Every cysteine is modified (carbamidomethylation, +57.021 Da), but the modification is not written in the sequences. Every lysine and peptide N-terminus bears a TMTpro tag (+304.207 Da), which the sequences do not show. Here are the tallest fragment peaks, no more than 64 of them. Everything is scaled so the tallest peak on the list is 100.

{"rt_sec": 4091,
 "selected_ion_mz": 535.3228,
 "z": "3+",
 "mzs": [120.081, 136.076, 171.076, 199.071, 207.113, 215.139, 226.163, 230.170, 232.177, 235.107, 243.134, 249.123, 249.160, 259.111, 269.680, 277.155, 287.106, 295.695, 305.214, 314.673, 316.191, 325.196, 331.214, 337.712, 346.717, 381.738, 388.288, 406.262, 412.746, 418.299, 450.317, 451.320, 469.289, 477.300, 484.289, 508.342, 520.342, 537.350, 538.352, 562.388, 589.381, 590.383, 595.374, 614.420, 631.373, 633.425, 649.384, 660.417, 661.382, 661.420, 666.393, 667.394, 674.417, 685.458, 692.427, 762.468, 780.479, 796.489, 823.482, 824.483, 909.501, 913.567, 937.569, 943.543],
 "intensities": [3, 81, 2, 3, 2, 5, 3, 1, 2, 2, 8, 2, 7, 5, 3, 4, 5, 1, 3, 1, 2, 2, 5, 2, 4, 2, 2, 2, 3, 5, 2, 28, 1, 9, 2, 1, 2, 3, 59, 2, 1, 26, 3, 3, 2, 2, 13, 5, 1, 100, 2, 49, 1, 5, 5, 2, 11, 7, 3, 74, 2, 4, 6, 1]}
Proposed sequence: TALAYLESK (confidence 99%)
Modified residues: only the fixed ones
Chemical formula: C61[13C]14H124N12[15N]4O21
Precursor mass error: -0.8 ppm
Explained intensity: 85%
Bond coverage: 8 of 8
Species: Mus musculus
Observed mass: 1602.947 Da
Order not fixed by the main ion series: none
Peak labels: 661.42 [b4] | 136.08 [Y immonium] | 824.48 [b5] | 538.35 [y2] | 667.39 [y3] | 451.32 [y1] | 590.38 [b3] | 649.38 [y3-H2O] | 780.48 [y4] | 477.30 [b2] | 243.13 [internal LE] | 249.16 [internal YL-CO] | 796.49 [a5] | 937.57 [b6] | 215.14 [internal LE-CO] | 277.16 [internal YL] | 269.68 [y2++] | 226.16 [y1++] | 305.21 [cleaved tag] | 406.26 [b1] | 520.34 [y2-H2O] | 562.39 [a3] | 633.43 [a4] | 325.20 [y3-H2O++] | 762.47 [y4-H2O] | 235.11 [internal AY] | 381.74 [y4-H2O++] | 207.11 [internal AY-CO] | 943.54 [y5]

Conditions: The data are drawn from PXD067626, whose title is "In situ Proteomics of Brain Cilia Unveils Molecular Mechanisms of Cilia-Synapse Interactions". The sample is from Mus musculus. The sample: extract: streptavidin-enriched biotinylated proteins; fraction: fraction 8. The proteins were cleaved with trypsin. Fragmentation technique: HCD.